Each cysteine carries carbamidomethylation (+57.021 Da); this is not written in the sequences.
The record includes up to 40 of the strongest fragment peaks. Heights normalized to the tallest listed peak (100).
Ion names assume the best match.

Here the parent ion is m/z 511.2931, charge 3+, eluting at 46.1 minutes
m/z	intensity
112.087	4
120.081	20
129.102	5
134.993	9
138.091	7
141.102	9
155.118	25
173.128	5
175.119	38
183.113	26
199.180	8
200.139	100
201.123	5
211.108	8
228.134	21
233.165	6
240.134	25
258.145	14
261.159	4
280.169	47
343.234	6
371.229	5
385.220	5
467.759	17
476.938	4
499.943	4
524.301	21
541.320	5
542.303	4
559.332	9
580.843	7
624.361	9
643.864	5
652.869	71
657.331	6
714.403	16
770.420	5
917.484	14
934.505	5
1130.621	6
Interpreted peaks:
ion	m/z
immonium R-NH3	112.09
immonium F	120.08
internal SL-CO	173.13
y1	175.12
internal SL-H2O	183.11
a2	200.14
internal SL	201.12
b2-NH3	211.11
b2	228.13
internal IF-CO	233.17
internal LGS-H2O	240.13
internal LGS	258.15
internal IF	261.16
y4^2+	280.17
internal LGSL	371.23
y6-H2O^2+	385.22
y7^2+	467.76
y8^2+	524.30
y4-H2O	541.32
y4-NH3	542.30
y4	559.33
y9^2+	580.84
y10^2+	624.36
y11-H2O^2+	643.86
y11^2+	652.87
y5-NH3	657.33
y6-NH3	770.42
y7-NH3	917.48
y7	934.51
Suggested sequence: NLGSLIFIDLRDR - firm
Formula: C68H114N20O20; Calculated monoisotopic mass: 1530.8518 Da; Error: +3.7 ppm; Share of listed intensity explained: 84%; Cleavages seen: 7 of 12; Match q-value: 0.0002; Protein's organism: Roseburia intestinalis; Measured neutral mass: 1530.857 Da

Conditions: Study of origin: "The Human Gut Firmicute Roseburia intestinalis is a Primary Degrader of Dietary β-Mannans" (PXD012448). The sample derives from Roseburia intestinalis L1-82. The sample: strain: L1-82; genome: PRJNA30005; medium: YCFA with 0.5% acetylated galactoglucomannan; time: mid-exponential phase. Proteins were digested with trypsin. The measurements used Q Exactive as the mass spectrometer and HCD for fragmentation.